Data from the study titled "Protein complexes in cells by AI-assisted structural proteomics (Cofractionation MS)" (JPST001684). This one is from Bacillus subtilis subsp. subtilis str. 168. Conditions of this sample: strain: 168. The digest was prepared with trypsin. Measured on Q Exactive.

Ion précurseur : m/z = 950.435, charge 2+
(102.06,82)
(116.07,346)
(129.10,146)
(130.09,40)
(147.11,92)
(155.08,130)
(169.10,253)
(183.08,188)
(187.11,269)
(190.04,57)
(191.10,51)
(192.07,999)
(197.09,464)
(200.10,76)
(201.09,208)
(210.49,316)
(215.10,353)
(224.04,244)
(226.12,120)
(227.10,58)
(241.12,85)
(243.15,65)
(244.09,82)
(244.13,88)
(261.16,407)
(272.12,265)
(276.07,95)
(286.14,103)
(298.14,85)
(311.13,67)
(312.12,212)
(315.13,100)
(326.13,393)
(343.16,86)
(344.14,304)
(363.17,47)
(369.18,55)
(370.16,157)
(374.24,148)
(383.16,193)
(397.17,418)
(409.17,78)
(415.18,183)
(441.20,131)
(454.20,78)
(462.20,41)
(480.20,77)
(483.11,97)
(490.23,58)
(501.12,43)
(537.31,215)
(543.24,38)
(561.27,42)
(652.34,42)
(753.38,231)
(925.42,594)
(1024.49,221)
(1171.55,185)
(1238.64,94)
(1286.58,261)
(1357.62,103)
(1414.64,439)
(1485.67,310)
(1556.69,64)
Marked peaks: 147.11 (y1 +K); 261.16 (y2 +N); 374.24 (y3 +I); 537.31 (y4 +Y); 753.38 (y6 +TD); 925.42 (y8 +GD); 1024.49 (y9 +V); 1171.55 (y10 +F); 1286.58 (y11 +D); 1357.62 (y12 +A); 1414.64 (y13 +G); 1485.67 (y14 +A); 215.10 (b2 +E(me)A); 344.14 (b3 +E); 415.18 (b4 +A); 543.24 (b6 +AG); 129.10 (y1-H2O); 130.09 (y1-NH3); 244.13 (y2-NH3); 197.09 (b2-H2O); 326.13 (b3-H2O); 397.17 (b4-H2O); 116.07 (a1); 187.11 (a2); 183.08 (int AE-H2O); 200.10 (int AAG); 201.09 (int AE); 244.09 (int GAD); 272.12 (int AEA); 315.13 (int AGAD); 343.16 (int AEAA); 102.06 (Imm-E)
Candidate: E(me)AEAAGADFVGDTDYINK (about even); or EAE(me)AAGADFVGDTDYINK (about even)
Same sequence; the site is what is uncertain.
Protein: Large ribosomal subunit protein uL1 (rplA, Q06797)
Location: 86-103
Organism: Bacillus subtilis